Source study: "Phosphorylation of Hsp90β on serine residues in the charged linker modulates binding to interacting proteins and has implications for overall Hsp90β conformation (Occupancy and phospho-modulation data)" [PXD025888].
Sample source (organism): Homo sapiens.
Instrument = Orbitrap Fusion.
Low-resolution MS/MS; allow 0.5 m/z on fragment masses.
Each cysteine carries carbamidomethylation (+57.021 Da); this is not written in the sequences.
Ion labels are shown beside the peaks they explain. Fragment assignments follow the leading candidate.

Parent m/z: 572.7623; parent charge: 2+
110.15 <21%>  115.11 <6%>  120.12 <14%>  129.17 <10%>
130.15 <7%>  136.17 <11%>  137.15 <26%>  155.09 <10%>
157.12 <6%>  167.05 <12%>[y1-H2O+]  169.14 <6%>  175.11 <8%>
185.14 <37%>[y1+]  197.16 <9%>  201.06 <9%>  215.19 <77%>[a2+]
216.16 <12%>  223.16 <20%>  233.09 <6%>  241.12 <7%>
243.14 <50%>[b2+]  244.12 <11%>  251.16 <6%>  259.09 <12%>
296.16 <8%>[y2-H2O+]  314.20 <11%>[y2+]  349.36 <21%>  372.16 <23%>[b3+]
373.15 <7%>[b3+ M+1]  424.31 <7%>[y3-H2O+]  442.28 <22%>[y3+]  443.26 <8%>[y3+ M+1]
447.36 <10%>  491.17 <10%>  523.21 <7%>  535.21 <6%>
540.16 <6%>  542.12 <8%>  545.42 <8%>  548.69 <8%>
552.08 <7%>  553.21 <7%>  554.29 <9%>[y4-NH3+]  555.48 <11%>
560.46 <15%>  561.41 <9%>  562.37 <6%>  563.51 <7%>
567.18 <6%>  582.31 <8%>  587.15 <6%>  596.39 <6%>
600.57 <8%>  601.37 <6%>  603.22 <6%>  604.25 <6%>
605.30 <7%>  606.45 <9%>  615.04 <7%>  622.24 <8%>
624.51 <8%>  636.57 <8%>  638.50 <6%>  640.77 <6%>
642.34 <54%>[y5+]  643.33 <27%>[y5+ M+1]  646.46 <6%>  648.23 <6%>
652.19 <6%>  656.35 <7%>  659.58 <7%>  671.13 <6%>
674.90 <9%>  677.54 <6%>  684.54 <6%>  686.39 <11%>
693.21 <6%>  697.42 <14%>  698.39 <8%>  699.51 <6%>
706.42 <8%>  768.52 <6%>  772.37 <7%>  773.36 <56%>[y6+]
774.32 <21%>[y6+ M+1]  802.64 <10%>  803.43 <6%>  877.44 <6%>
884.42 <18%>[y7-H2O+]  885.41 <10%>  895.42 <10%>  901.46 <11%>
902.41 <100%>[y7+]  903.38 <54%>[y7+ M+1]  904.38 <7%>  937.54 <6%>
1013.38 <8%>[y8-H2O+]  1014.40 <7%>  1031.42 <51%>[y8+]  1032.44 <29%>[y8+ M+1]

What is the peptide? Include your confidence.
IEEMAEQER[+10.0083]
ID confidence: 99%

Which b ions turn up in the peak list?
b2 and b3.

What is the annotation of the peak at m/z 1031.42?
m/z: 1031.42 | Ion: y8+ | Description: the last 8 residues (EEMAEQER), charge 1+

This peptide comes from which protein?
Nuclear pore complex protein Nup133 (NUP133, Q8WUM0), residues 992 to 1000.